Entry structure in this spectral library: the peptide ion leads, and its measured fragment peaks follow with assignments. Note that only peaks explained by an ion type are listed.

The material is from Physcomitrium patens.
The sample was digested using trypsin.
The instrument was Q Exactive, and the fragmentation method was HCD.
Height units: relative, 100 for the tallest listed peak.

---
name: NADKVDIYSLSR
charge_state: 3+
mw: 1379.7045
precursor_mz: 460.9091
masses: [136.08, 158.09, 175.12, 262.15, 375.23, 625.33, 643.31, 756.39, 853.43]
heights: [100, 19, 42, 19, 18, 26, 20, 15, 21]
label: ["Y immonium", "a2", "y1", "y2", "y3", "y5", "b6", "b7", "y7"]
Certainty: very high

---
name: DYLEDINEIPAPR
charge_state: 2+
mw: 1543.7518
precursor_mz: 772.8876
masses: [136.08, 251.10, 261.09, 279.10, 440.26, 796.43, 909.51, 1024.54, 1153.59]
heights: [91, 77, 25, 93, 100, 45, 38, 52, 48]
label: ["Y immonium", "a2", "b2-H2O", "b2", "y4", "y7", "y8", "y9", "y10"]
Certainty: very high

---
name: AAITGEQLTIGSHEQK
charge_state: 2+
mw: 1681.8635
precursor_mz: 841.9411
masses: [215.14, 357.21, 628.30, 685.33, 714.36, 798.41, 899.46, 1012.55, 1140.60, 1326.66, 1427.71]
heights: [42, 33, 45, 100, 77, 67, 90, 51, 56, 91, 41]
label: ["int. IT", "b4", "y5", "y6", "y13++", "y7", "y8", "y9", "y10", "y12", "y13"]
Certainty: very high